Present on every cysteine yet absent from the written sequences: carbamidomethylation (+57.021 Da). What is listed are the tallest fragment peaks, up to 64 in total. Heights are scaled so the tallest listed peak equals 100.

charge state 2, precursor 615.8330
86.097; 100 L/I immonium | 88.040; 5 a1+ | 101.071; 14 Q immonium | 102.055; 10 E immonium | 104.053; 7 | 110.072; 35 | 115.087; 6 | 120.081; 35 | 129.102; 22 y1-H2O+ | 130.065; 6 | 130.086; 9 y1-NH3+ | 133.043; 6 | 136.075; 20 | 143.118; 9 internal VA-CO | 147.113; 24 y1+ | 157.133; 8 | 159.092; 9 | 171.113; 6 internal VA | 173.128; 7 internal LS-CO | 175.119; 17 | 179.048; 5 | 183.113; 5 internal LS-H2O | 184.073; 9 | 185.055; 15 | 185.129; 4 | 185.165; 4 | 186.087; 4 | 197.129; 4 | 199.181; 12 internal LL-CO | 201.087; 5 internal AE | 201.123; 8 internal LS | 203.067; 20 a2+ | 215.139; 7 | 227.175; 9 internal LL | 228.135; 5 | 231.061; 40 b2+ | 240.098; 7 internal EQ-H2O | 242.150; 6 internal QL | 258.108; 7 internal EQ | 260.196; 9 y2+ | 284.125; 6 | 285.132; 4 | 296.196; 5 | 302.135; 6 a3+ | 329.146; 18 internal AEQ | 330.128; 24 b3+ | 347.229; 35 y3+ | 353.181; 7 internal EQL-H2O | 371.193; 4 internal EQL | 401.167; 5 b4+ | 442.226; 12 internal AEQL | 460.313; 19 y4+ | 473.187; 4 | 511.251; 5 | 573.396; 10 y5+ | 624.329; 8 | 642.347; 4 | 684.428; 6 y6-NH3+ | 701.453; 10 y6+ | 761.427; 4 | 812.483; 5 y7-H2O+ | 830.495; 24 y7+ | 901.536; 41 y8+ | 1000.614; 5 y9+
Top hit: DDVAEQLLSLK
Posterior probability: 99%
Not ruled out: none
Modifications: none | Calculated monoisotopic mass: 1229.6503 Da | Error: +0.9 ppm | Share of listed intensity explained: 70% | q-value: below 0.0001 | Measured neutral mass: 1229.651 Da

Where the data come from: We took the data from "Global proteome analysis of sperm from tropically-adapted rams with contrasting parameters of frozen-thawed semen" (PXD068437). The sample under study is from Ovis aries. Sample conditions: strain: hair sheep. Protein digestion was performed with trypsin. Acquisition instrument: Q Exactive Plus.